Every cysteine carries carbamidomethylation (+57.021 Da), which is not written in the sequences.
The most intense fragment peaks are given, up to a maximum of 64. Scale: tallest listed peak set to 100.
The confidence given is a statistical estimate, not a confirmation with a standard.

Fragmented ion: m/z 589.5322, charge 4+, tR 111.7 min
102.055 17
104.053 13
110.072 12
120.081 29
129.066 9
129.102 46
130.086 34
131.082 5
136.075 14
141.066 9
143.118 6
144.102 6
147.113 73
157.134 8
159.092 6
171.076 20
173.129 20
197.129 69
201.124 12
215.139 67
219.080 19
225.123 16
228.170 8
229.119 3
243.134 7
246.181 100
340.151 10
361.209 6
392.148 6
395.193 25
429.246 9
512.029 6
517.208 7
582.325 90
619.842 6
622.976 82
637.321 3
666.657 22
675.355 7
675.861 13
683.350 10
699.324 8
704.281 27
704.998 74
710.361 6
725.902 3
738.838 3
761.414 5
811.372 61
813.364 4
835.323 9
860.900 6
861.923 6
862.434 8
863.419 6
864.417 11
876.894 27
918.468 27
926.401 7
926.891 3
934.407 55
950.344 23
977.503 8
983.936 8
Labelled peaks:
147.113 y1 +K
246.181 y2 +V
361.209 y3 +D
637.321 y5 +FE
582.325 y10^2+
683.350 y12^2+ +SD
622.976 y16^3+
666.657 y17^3+ +M
704.998 y18^3+ +N(deam)
243.134 b2 +EL
129.102 y1-H2O
130.086 y1-NH3
228.170 y2-H2O
225.123 b2-H2O
340.151 b3-H2O
813.364 b7-NH3
102.055 a1
215.139 a2
201.124 int(LN(deam)-CO)
229.119 int(LN(deam))
392.148 int(FED)
104.053 immonium M
120.081 immonium F
Plausible peptides: {"ELN(deam)MGQRCSDTRGIVFEDVK": "medium", "ELNMGQ(deam)RCSDTRGIVFEDVK": "very low"}
The fragments leave the site open.
Precursor neutral mass: 2354.100 Da

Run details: Species: Homo sapiens. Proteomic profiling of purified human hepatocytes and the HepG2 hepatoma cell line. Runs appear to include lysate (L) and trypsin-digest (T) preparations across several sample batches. Recorded for this sample: method: Q Exactive, LC-MS/MS. Proteins were cut into peptides with trypsin. Fragmentation used: HCD.